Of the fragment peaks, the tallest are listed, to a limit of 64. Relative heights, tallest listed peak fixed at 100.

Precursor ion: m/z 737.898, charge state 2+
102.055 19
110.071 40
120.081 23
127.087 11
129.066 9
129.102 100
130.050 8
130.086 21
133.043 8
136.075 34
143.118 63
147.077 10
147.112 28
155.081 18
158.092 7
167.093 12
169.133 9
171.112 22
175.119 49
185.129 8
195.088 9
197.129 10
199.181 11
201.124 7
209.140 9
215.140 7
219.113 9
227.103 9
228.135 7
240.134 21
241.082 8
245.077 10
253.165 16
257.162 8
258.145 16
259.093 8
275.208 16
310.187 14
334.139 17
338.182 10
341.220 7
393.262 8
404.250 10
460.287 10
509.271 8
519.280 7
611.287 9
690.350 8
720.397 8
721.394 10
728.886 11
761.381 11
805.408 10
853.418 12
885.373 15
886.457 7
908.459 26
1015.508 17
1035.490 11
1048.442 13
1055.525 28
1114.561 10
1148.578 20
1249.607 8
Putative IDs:
1. [Carbamidomethyl]-LRITESEEVVSR (80%)
Labelled peaks:
102.055  imm. E
143.118  a1
158.092  y1-NH3
171.112  b1
175.119  y1
310.187  b2-NH3
460.287  y4
728.886  parent-H2O 2+
805.408  y7
886.457  b7
1015.508  b8
1035.490  y9
1114.561  b9
1148.578  y10

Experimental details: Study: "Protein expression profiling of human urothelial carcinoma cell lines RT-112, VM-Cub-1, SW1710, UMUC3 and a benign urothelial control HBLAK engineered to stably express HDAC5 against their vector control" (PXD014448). The sample analysed here came from Homo sapiens. Recorded for this sample: strain: HBLAK; material: cultured cells; genotype: empty vector control; health: benign urothelial; medium: CnT-Prime epithelial culture medium. Digested with trypsin. Fragment spectra were generated by HCD and measured on Q Exactive.